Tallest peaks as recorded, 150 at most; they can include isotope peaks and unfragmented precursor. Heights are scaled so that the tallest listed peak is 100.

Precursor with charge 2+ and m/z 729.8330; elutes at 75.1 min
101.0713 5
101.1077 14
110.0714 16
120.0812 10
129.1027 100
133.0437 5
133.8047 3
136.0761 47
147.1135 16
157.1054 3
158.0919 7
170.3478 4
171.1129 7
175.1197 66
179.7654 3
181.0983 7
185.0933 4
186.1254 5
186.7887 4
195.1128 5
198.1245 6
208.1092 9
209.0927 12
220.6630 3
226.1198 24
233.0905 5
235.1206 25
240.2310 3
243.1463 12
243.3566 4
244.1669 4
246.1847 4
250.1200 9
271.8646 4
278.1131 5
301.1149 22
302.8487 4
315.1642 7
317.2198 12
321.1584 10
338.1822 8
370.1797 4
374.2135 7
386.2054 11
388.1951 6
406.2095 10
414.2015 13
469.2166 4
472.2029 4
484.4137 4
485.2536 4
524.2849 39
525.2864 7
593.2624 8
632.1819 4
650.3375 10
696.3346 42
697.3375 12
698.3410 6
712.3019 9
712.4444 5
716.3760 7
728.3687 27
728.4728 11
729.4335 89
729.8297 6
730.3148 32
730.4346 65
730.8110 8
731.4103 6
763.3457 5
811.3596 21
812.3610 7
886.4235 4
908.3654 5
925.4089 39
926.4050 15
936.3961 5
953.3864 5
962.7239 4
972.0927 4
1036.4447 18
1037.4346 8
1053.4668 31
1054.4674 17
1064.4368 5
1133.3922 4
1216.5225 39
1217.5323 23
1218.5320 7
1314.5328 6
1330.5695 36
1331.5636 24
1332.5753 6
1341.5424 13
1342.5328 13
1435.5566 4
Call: KNYQNDGDSVYR
Match confidence: confident, 99%
Mods: none | Intensity explained: 46% | Cleavages seen: 9 of 11 | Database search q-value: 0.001 | Specificity: one end was not made by the enzyme | Order not shown by the fragments: G7-D8, S9-V10
Annotated peaks:
m/z 101.07: immonium Q
m/z 101.11: a1+
m/z 136.08: immonium Y
m/z 158.09: y1-NH3+
m/z 175.12: y1+
m/z 226.12: b2-NH3+
m/z 243.15: b2+
m/z 250.12: internal NY-CO
m/z 278.11: internal NY
m/z 321.16: y2-NH3+
m/z 338.18: y2+
m/z 388.20: b3-H2O+
m/z 406.21: b3+
m/z 524.28: y4+
m/z 525.29: y4+ M+1
m/z 696.33: y6+
m/z 697.34: y6+ M+1
m/z 698.34: y6+ M+2
m/z 763.35: b6+
m/z 811.36: y7+
m/z 812.36: y7+ M+1
m/z 925.41: y8+
m/z 926.41: y8+ M+1
m/z 1036.44: y9-NH3+
m/z 1053.47: y9+
m/z 1054.47: y9+ M+1
m/z 1216.52: y10+
m/z 1217.53: y10+ M+1
m/z 1218.53: y10+ M+2
m/z 1330.57: y11+
m/z 1331.56: y11+ M+1
m/z 1332.58: y11+ M+2

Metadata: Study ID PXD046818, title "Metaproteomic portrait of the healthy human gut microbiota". Conditions of this sample: organism: human gut metagenome; material: feces; clinical group: healthy. Protease: trypsin. Which instrument and fragmentation? orbitrap and HCD.